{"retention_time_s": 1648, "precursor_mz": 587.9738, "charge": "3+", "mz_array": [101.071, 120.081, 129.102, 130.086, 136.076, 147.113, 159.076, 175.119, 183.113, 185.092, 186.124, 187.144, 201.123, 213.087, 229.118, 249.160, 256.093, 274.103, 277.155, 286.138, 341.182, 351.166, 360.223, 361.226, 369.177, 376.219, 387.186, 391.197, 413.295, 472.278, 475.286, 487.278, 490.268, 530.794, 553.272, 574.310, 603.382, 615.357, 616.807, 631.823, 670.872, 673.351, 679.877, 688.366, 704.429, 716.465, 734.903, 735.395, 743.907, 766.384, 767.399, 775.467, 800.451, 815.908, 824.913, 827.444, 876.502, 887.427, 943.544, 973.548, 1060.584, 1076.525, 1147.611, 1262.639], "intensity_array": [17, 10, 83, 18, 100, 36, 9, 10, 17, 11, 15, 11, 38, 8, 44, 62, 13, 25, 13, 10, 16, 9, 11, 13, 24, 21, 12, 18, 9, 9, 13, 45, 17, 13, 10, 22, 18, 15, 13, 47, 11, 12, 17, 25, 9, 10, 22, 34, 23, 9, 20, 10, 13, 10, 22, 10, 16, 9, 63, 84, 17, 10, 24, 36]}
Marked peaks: y8 = 973.548, y1-18 = 129.102, y11^2+ = 631.823, y8^2+ = 487.278, b2 = 229.118, a2 = 201.123, y11 = 1262.639, y1 = 147.113, DGT internal = 274.103, y12^2+ = 688.366, y10 = 1147.611, b4-18 = 369.177, y15^2+ = 824.913, y10^2+ = 574.310, y3 = 376.219, y14^2+ = 767.399, y1-17 = 130.086, y5 = 603.382, y9 = 1060.584, immonium Q = 101.071, y7 = 876.502, DGT-18 internal = 256.093, y9^2+ = 530.794, y4 = 475.286, b4 = 387.186, SP internal = 185.092, y6 = 716.465, y15-18^2+ = 815.908, b3 = 286.138, GT internal = 159.076
Interpretation: IDGTIDSSPC[Carbamidomethyl]LKVTQK
Match probability: 0.99
PTMs: carbamidomethylation on C10
Explained intensity: 55%
Bonds covered: 14 of 15
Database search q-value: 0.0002
From protein: Ryanodine receptor 2 (RYR2, Q92736)
Location: 1273-1288
Observed mass: 1760.900 Da

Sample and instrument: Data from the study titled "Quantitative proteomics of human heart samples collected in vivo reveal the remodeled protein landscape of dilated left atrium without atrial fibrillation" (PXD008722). Sample origin: Homo sapiens. The sample: material: right atrium biopsy; clinical group: mitral valve regurgitation; fraction: 9. Proteolysis: trypsin. Measured on Q Exactive (HCD).